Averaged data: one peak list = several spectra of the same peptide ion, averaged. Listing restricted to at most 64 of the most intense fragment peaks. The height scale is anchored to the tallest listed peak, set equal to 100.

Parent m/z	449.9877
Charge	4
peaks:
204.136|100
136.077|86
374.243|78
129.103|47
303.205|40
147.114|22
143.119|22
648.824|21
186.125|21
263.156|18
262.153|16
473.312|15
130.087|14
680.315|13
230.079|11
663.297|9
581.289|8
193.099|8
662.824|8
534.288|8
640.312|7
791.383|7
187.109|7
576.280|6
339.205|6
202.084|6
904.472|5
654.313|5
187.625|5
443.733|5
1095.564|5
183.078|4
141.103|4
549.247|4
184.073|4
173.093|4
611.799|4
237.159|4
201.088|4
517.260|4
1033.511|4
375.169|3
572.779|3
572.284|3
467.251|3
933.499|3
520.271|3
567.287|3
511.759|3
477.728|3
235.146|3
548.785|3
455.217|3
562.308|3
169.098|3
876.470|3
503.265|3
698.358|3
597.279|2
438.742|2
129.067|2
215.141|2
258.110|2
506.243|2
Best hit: NDYRNKIEAGYVAVGK
Match confidence: very high, 99%
Formula: C79H125N23O25 | Theoretical neutral mass: 1795.9217 Da | Matched intensity: 73%
Annotation: 204.136 = y(2), 136.077 = Y immonium, 374.243 = y(4), 129.103 = y(1)-H2O, 303.205 = y(3), 147.114 = y(1), 186.125 = y(2)-H2O, 473.312 = y(5), 130.087 = y(1)-NH3, 230.079 = b(2), 581.289 = b(10)^2, 662.824 = b(11)^2, 791.383 = b(6), 187.109 = y(2)-NH3, 202.084 = a(2), 904.472 = b(7), 654.313 = b(11)-NH3^2, 187.625 = y(4)^2, 443.733 = b(7)-H2O^2, 183.078 = internal EA-H2O, 549.247 = b(4), 173.093 = internal EA-CO, 237.159 = y(5)^2, 201.088 = internal EA, 517.260 = b(8)^2, 1033.511 = b(8), 572.779 = b(10)-NH3^2, 572.284 = b(10)-H2O^2, 562.308 = internal YRNK, 876.470 = a(7), 129.067 = internal AG, 258.110 = internal EAG

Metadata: Source organism: Escherichia coli. Dissociation method: HCD.